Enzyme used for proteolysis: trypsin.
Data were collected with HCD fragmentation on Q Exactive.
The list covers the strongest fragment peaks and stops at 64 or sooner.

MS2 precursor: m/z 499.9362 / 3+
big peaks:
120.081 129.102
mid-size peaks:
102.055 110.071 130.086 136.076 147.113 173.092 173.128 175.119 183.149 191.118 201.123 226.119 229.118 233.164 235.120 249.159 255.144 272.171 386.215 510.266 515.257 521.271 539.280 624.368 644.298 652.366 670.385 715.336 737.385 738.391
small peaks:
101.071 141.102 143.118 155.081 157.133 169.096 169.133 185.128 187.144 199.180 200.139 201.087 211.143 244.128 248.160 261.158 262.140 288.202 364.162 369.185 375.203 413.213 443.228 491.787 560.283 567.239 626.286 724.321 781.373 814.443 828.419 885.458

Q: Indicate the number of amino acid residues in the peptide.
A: 13 residues in total.

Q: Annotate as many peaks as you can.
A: 715.34 [y6], 175.12 [y1], 644.30 [y5], 515.26 [y4], 539.28 [b5-H2O], 102.06 [a1], 652.37 [b6-H2O], 272.17 [y2], 255.14 [y2-NH3], 386.22 [y3], 173.09 [a2], 828.42 [y7], 201.09 [b2], 626.29 [y5-H2O], 369.19 [y3-NH3]

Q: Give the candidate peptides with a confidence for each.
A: EADKLLLAEENPR
Chance of being right: 99%